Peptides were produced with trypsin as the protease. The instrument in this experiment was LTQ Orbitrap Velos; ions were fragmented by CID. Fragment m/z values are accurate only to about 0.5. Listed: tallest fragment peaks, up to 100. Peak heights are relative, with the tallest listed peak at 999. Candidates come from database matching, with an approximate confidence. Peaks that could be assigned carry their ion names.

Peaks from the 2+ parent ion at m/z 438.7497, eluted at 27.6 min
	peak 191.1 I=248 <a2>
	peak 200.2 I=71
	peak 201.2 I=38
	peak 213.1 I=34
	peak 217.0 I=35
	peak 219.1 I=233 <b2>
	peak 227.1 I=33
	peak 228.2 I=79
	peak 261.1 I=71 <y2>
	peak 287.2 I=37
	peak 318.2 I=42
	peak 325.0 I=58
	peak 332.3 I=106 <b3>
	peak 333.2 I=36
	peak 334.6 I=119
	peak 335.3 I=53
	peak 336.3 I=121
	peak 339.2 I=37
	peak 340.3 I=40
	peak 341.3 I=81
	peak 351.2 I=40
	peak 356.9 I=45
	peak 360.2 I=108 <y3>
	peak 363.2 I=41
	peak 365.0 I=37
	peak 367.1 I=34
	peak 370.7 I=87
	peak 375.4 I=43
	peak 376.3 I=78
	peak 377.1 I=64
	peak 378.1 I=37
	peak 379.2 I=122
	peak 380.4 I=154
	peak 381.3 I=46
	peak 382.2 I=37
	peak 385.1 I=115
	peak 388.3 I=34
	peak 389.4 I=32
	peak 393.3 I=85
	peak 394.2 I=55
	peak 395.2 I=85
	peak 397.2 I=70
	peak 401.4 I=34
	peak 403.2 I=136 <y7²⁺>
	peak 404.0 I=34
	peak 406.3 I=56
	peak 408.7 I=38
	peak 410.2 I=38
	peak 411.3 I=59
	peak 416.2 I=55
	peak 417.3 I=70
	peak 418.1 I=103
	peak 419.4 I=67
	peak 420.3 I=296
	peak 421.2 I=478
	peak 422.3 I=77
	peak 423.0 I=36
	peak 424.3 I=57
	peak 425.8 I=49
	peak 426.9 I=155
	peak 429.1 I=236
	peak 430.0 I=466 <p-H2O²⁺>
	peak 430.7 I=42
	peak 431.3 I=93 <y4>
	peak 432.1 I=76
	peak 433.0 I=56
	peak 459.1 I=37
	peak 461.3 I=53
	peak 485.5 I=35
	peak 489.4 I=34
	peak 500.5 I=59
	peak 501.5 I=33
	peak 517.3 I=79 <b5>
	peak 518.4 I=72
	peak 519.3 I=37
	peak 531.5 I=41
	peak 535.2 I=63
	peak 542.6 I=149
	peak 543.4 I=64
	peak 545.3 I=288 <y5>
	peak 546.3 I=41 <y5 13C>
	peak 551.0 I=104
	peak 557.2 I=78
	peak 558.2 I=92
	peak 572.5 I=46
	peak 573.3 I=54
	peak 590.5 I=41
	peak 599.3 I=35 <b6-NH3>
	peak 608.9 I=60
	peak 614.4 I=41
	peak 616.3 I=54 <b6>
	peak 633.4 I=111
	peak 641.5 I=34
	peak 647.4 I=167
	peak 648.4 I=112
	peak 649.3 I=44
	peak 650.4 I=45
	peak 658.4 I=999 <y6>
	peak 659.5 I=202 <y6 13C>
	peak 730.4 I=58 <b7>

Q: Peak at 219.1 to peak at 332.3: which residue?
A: Observed 113.2, residue mass 113.1, matched to leucine or isoleucine (L/I).

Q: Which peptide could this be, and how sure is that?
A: AFLNAVNK
ID confidence: firm, 99%

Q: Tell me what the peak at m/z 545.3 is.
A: That peak, m/z 545.3, is y5: the last 5 residues (NAVNK), charge 1+.